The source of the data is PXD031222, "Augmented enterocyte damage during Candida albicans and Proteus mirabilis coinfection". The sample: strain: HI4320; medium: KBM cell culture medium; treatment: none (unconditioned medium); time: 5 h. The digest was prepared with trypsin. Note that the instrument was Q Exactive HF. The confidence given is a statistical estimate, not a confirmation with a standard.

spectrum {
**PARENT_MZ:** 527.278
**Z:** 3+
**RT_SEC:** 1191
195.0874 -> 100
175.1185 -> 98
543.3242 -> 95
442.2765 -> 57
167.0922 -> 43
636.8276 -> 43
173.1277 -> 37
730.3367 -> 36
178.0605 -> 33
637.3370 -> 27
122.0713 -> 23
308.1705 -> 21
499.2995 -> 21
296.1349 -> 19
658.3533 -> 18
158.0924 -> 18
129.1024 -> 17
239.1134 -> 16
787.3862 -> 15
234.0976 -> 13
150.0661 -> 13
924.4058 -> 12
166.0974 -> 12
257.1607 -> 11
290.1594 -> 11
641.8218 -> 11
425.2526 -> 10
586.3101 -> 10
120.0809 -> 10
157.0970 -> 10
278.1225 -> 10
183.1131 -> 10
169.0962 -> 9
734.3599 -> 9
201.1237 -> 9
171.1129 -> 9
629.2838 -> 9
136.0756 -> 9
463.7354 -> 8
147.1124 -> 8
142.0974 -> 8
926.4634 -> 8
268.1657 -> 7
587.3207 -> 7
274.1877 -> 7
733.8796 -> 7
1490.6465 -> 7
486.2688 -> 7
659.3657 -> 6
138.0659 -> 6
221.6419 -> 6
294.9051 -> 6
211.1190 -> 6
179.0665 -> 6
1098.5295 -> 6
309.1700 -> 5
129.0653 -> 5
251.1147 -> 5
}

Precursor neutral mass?
Neutral mass = 3 × (m/z − 1.00728) = 1578.812 Da.

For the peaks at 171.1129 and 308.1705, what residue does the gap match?
The observed gap, 137.0576, agrees with the residue mass of histidine (H), 137.0589.

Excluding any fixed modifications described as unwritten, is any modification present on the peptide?
No modification to report.

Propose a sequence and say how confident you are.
{"IGHTVEREDTPAVR": "99%"}

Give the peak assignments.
{"175.1185": "y(1)", "274.1877": "y(2)", "442.2765": "y(4)", "221.6419": "y(4)++", "543.3242": "y(5)", "658.3533": "y(6)", "787.3862": "y(7)", "586.3101": "y(10)++", "636.8276": "y(11)++", "733.8796": "y(13)++", "171.1129": "b(2)", "308.1705": "b(3)", "637.3370": "b(6)", "158.0924": "y(1)-NH3", "257.1607": "y(2)-NH3", "425.2526": "y(4)-NH3", "926.4634": "y(8)-NH3", "463.7354": "y(8)-NH3++", "290.1594": "b(3)-H2O", "167.0922": "int(GH-CO)", "169.0962": "int(PA)", "173.1277": "int(TV-CO)", "183.1131": "int(TV-H2O)", "195.0874": "int(GH)", "201.1237": "int(TV)", "211.1190": "int(HT-CO)", "239.1134": "int(HT)", "268.1657": "int(PAV)", "278.1225": "int(GHT-H2O)", "296.1349": "int(GHT)", "486.2688": "int(TVER)"}